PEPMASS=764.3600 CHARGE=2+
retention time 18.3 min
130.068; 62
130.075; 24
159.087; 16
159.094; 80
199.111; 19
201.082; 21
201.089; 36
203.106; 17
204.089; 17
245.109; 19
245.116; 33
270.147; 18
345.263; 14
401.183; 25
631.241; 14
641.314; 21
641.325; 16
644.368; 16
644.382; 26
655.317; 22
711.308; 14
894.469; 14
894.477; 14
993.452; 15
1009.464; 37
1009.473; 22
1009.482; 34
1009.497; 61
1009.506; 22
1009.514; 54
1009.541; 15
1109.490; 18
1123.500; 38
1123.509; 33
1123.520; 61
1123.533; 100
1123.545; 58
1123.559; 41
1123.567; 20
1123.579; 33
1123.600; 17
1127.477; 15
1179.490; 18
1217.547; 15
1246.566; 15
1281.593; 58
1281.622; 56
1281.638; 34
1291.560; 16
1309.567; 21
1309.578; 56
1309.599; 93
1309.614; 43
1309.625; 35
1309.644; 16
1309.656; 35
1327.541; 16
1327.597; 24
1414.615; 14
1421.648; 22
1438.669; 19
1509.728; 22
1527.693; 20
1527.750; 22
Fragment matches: y9 1127.477, y11 +SL 1327.597, y12 +S 1414.615, b6 644.368, b8 +YS 894.469, b9 +D 1009.497, b10 +N 1123.533, b11 +W 1309.614, b11^2 655.317, b12 +E 1438.669, y2-18 201.089, y11-18 1309.578, b3-18 270.147, b12-17 1421.648, b12-17^2 711.308, a11 1281.622, immonium W 159.094
Candidate peptides: {"LSSLSRYSDNWEA": "high"}
Modifications: none
Elemental formula: C66H98N18O24
Calculated mass: 1526.7001 Da
Precursor error: +3.5 ppm
Bond coverage: 9 of 12
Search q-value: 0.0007
Source protein: Cation-independent mannose-6-phosphate receptor (IGF2R, P11717)
Organism: Homo sapiens

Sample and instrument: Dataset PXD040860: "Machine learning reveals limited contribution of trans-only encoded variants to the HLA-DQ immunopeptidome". The biological source of the sample is Homo sapiens. Recorded for this sample: run type: fraction series; strain: IHW09084; material: HLA-homozygous B lymphoblastoid cells; medium: RPMI with 15% fetal bovine serum and sodium pyruvate; extract: HLA-DQ-bound peptides (SPVL3 antibody affinity eluate); fraction: RP-HPLC fraction 21. Sample preparation did not include digestion with a protease. The instrument was TripleTOF 5600.